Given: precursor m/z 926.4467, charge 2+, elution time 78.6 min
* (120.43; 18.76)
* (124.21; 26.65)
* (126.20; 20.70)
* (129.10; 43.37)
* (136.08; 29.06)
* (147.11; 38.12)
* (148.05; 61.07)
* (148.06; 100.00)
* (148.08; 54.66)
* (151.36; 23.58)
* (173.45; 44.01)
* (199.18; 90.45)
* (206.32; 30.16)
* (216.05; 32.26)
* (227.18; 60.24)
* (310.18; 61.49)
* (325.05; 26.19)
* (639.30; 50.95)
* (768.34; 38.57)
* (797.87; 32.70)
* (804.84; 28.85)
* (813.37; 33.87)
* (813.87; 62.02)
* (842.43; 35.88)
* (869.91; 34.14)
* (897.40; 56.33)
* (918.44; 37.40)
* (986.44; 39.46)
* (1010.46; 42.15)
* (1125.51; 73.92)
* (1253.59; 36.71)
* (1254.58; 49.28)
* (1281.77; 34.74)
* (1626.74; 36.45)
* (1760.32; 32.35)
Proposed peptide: ILENEKDLEEAEEYK
Probability: 0.99
Modified residues: none
Elemental formula: C80H126N18O32
Calculated monoisotopic mass: 1850.8786 Da
Share of listed intensity explained: 57%
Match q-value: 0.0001
Protein match: Tubulin-specific chaperone A (TBCA, O75347)
Observed mass: 1850.879 Da
Stretches of unproven order: E3-E5, A11-E13
Peaks accounted for:
* (120.43; 18.76) = ?
* (124.21; 26.65) = ?
* (126.20; 20.70) = ?
* (129.10; 43.37) = y1-H2O+
* (136.08; 29.06) = imm. Y
* (147.11; 38.12) = y1+
* (148.05; 61.07) = ?
* (148.06; 100.00) = ?
* (148.08; 54.66) = ?
* (151.36; 23.58) = ?
* (173.45; 44.01) = ?
* (199.18; 90.45) = a2+
* (206.32; 30.16) = ?
* (216.05; 32.26) = ?
* (227.18; 60.24) = b2+
* (310.18; 61.49) = y2+
* (325.05; 26.19) = ?
* (639.30; 50.95) = y5+
* (768.34; 38.57) = y6+
* (797.87; 32.70) = ?
* (804.84; 28.85) = y13-NH3++
* (813.37; 33.87) = y13++
* (813.87; 62.02) = y13++ isotope
* (842.43; 35.88) = b7+
* (869.91; 34.14) = y14++
* (897.40; 56.33) = y7+
* (918.44; 37.40) = ?
* (986.44; 39.46) = ?
* (1010.46; 42.15) = y8+
* (1125.51; 73.92) = y9+
* (1253.59; 36.71) = y10+
* (1254.58; 49.28) = y10+ isotope
* (1281.77; 34.74) = ?
* (1626.74; 36.45) = ?
* (1760.32; 32.35) = ?

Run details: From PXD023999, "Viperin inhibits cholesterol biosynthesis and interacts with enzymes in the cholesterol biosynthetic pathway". Sample from Homo sapiens. Sample details: strain: HEK293T; material: cells; genotype: 3x-FLAG-viperin overexpression; treatment: anti-FLAG pull-down; extract: anti-FLAG immunoprecipitation. The sample was digested using trypsin. Fragmentation: HCD; instrument: Orbitrap Fusion.